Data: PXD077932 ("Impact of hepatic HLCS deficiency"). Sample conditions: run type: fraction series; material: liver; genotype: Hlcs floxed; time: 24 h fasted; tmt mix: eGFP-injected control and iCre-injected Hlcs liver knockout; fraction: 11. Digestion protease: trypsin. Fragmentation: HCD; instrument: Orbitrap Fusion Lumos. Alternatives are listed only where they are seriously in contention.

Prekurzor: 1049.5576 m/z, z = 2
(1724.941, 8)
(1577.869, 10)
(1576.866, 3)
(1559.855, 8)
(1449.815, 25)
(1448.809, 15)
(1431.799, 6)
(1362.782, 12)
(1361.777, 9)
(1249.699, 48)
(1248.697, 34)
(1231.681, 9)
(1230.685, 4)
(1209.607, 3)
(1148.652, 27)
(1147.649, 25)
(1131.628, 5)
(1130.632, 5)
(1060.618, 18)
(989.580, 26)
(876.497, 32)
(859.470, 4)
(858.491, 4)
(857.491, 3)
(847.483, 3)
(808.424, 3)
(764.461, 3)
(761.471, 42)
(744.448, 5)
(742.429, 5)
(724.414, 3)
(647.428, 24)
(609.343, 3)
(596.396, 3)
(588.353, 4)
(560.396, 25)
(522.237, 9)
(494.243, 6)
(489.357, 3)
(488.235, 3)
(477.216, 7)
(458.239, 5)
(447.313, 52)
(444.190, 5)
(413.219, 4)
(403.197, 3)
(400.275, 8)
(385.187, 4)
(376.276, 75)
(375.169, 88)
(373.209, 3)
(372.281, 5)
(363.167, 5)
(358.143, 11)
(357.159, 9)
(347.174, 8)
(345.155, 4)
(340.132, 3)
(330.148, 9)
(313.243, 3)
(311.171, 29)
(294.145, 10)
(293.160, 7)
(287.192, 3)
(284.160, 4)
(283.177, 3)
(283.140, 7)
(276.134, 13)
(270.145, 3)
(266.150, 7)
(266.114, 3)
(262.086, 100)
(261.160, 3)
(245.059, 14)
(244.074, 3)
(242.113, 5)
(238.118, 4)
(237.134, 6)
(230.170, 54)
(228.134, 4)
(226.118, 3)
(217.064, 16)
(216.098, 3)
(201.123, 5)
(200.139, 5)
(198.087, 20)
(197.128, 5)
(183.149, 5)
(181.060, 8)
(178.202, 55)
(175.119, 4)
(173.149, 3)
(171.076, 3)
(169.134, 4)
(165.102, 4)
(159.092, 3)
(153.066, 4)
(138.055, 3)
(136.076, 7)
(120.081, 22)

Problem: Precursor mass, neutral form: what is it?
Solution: With 1.00728 as the proton mass, (m/z − 1.00728) × 2 = 2097.101 Da.

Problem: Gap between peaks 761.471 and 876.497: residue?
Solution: The step is 115.026; aspartate (D) has residue mass 115.027 and matches it.

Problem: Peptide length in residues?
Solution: 17 amino acid residues.

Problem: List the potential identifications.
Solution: M[+15.9949]NLFQSITSALDNSLAK[+229.1629]
Est. probability: 99%

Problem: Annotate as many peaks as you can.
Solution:
b2+ 262.086
b3+ 375.169
y1+ 376.276
tag ion 230.170
y2+ 447.313
y10+ isotope 1249.699
y5+ 761.471
y10+ 1248.697
y6+ 876.497
b3-CH4SO+ 311.171
y9+ isotope 1148.652
y7+ 989.580
y3+ 560.396
y12+ isotope 1449.815
y9+ 1147.649
y4+ 647.428
Imm-F 120.081
b2-CH4SO+ 198.087
y8+ 1060.618
y12+ 1448.809
b2-NH3+ 245.059
int(FQ) 276.134
y11+ isotope 1362.782
b3-NH3+ 358.143
b3-H2O+ 357.159
b4+ 522.237
y11+ 1361.777
y10-NH3+ 1231.681
a3+ 347.174
y13-NH3+ 1559.855
a4+ 494.243
y12-NH3+ 1431.799
y5-NH3+ 744.448
b4-CH4SO+ 458.239
int(FQS) 363.167
y9-NH3+ isotope 1131.628
int(NL-CO) 200.139
int(SI) 201.123
y9-NH3+ 1130.632
int(FQS-H2O) 345.155
y10-H2O+ 1230.685
y6-H2O+ 858.491
y6-NH3+ 859.470
int(NL) 228.134
b2-H2O+ 244.074
int(QS) 216.098
int(ITSA) 373.209
int(LF) 261.160
y13+ 1576.866

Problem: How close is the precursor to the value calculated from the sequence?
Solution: The calculated value is m/z 1049.5562, and the resulting error is +1.3 ppm.

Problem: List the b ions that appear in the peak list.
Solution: b2, b3 and b4.

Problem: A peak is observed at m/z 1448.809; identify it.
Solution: The ion observed at m/z 1448.809 is y12+. It represents the last 12 residues (SITSALDNSLAK), charge 1+.

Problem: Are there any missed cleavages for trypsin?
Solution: None present.